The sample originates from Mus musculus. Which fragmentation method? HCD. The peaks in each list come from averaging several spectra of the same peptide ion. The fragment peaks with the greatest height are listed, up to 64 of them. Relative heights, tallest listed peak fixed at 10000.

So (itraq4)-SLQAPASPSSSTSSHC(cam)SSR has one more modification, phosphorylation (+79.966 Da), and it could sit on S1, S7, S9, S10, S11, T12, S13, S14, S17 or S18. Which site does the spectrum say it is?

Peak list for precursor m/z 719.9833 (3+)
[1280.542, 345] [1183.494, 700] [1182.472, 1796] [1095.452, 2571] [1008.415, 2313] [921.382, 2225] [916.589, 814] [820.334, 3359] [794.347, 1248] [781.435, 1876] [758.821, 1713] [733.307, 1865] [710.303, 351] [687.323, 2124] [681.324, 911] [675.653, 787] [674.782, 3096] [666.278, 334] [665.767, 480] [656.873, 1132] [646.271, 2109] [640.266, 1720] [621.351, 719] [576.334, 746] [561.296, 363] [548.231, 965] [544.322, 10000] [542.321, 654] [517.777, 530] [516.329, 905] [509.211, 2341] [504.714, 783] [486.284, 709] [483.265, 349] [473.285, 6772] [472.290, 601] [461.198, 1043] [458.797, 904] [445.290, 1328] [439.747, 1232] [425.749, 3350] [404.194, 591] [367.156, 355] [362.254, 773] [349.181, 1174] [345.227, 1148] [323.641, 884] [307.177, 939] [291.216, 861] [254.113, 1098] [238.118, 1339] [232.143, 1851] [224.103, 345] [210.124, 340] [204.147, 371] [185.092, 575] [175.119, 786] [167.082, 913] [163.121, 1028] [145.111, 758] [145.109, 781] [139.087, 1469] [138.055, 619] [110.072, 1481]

The assignment to S7 agrees with y12^2 at 640.266 and y11 at 1182.472, while the assignment to S9 does not. Placement on S7 fits y12^2 at 640.266, y10 at 1095.452 and y11 at 1182.472; placement on S10 does not. When tested against y9 at 1008.415, y10 at 1095.452 and y11 at 1182.472, the placement at S7 holds and the placement at S11 does not. It is on S7, making the peptide (itraq4)-SLQAPAS(ph)PSSSTSSHC(cam)SSR.

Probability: 99%
Fragment ions: immonium H = 110.072, cleaved tag = 145.109, internal-PS-H2O = 167.082, y1 = 175.119, internal-PS = 185.092, a1 = 204.147, b1 = 232.143, y5^2 = 323.641, b2 = 345.227, y3 = 349.181, y6^2 = 367.156, a3 = 445.290, y8^2 = 461.198, b3 = 473.285, y9^2 = 504.714, y4 = 509.211, a4 = 516.329, b4 = 544.322, y10^2 = 548.231, y12^2 = 640.266, y5 = 646.271, y13-H3PO4^2 = 674.782, prec-H3PO4^3 = 687.323, y14-H3PO4^2 = 710.303, y6 = 733.307, y15-H3PO4^2 = 758.821, b7-H3PO4 = 781.435, y16-H3PO4^2 = 794.347, y7 = 820.334, y8 = 921.382, y9 = 1008.415, y10 = 1095.452, y11 = 1182.472, y11 13C = 1183.494